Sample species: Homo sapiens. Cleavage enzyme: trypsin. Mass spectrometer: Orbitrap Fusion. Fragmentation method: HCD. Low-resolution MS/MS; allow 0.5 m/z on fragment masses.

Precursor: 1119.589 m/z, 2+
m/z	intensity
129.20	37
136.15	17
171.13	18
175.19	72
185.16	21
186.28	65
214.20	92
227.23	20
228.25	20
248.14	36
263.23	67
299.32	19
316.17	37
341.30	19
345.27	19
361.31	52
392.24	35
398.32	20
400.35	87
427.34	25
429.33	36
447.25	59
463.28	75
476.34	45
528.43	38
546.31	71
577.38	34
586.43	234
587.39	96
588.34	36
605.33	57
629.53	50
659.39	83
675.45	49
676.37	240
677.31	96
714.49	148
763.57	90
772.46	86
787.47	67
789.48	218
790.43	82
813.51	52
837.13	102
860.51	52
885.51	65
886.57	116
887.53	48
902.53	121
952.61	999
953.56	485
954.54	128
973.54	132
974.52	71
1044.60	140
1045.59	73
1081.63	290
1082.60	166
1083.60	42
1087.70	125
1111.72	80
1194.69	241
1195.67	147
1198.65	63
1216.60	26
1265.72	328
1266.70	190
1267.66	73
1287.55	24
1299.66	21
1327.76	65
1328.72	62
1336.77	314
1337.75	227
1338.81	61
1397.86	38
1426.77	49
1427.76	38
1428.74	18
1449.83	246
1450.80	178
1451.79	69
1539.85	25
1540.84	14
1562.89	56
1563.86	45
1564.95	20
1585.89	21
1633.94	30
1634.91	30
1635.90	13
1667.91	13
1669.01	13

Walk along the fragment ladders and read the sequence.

The neutral mass is 2237.163 Da for the 2+ precursor at m/z 1119.589.

We read the y series from the C-terminus, starting from water plus a proton (19.018):
y1 175.19: +156.17 = R
y3 400.35: +225.16 = tentatively K/Q + P, order unknown
y4 528.43: +128.08 = K/Q
y5 629.53: +101.10 = T
y 952.61: +323.08 = tentatively H + W, order unknown
y 1081.63: +129.02 = E
y 1194.69: +113.06 = L/I
y 1265.72: +71.03 = A
y 1336.77: +71.05 = A
y 1449.83: +113.06 = L/I
y 1562.89: +113.06 = L/I
y 1633.94: +71.05 = A
Going from the last y ion to the whole peptide (MH+): 604.23 = a gap of unknown composition

b series, read from the N-terminus, beginning at a proton (1.007):
b2 214.20: +213.19 = tentatively G + R, or N + V, order unknown
b3 361.31: +147.11 = F
b4 476.34: +115.03 = D
b5 605.33: +128.99 = E
b6 676.37: +71.04 = A
b7 789.48: +113.11 = L/I
b8 902.53: +113.05 = L/I
b9 973.54: +71.01 = A
b10 1044.60: +71.06 = A

Combined: <213.19>FDEALLAALE<323.08>T(K/Q)<225.16>R. These steps give only the mass of each gap. Leu and Ile weigh the same, so both are written L.

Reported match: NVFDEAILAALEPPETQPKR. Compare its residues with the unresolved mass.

213.19 Da is NV, whose residues add up to 213.111.
323.08 Da is PPE, whose residues add up to 323.148.
225.16 Da is PK, whose residues add up to 225.148.
Peptide mass: 2237.169 Da (calculated).

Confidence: secure, 99%
Ions assigned: y8 at 952.61 | y8 13C at 953.56 | y11 at 1265.72 | y12 at 1336.77 | y9 at 1081.63 | y13 at 1449.83 | y10 at 1194.69 | b6 at 676.37 | y12 13C at 1337.75 | b7 at 789.48 | y11 13C at 1266.70 | y13 13C at 1450.80 | y9 13C at 1082.60 | y10 13C at 1195.67 | b10 at 1044.60 | b9 at 973.54 | b8 at 902.53 | b6 13C at 677.31 | b2 at 214.20 | y3 at 400.35 | b7-NH3 at 772.46 | b6-NH3 at 659.39 | b7 13C at 790.43 | b10 13C at 1045.59 | y1 at 175.19 | b9 13C at 974.52 | a2 at 186.28 | b8-NH3 at 885.51 | b5 at 605.33 | y14 at 1562.89 | b3 at 361.31 | y5 at 629.53 | y14 13C at 1563.86 | b4 at 476.34 | y4 at 528.43 | a5 at 577.38 | y15 13C at 1634.91 | y15 at 1633.94